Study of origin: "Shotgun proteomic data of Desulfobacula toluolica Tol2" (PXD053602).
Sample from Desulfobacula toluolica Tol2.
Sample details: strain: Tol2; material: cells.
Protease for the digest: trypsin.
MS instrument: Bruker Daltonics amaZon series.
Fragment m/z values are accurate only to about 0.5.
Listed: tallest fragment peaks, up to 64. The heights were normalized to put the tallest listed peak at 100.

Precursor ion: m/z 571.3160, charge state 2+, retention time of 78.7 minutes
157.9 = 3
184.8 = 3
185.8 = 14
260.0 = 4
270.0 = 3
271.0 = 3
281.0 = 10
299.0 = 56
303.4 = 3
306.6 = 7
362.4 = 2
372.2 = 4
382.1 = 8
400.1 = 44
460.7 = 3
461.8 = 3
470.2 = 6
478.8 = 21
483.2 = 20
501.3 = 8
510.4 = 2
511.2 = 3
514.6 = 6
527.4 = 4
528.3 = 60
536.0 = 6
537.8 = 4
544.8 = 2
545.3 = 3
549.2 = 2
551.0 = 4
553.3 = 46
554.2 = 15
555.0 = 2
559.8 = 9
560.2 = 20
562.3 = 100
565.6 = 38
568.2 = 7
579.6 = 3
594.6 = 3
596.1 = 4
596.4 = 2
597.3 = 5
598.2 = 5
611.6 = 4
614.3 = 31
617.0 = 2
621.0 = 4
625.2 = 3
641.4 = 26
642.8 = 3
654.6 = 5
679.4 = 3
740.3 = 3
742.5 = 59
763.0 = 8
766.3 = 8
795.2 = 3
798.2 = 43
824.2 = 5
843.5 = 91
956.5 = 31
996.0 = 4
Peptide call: NALTTLPIGGGK, 0.99
PTMs: none; Theoretical neutral mass: 1140.6503 Da; Precursor mass error: -28.7 ppm; Share of listed intensity explained: 63%; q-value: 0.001; Measured neutral mass: 1140.617 Da; Order not fixed by the main ion series: N1-A2, P7-K12
Fragment ions: {"528.3": "y6", "641.4": "y7 +L", "742.5": "y8 +T", "843.5": "y9 +T", "956.5": "y10 +L", "478.8": "y10 2+", "299.0": "b3 +NAL", "400.1": "b4 +T", "501.3": "b5 +T", "614.3": "b6 +L", "511.2": "y6-NH3", "281.0": "b3-H2O", "382.1": "b4-H2O", "483.2": "b5-H2O", "597.3": "b6-NH3", "372.2": "a4", "562.3": "parent-H2O 2+"}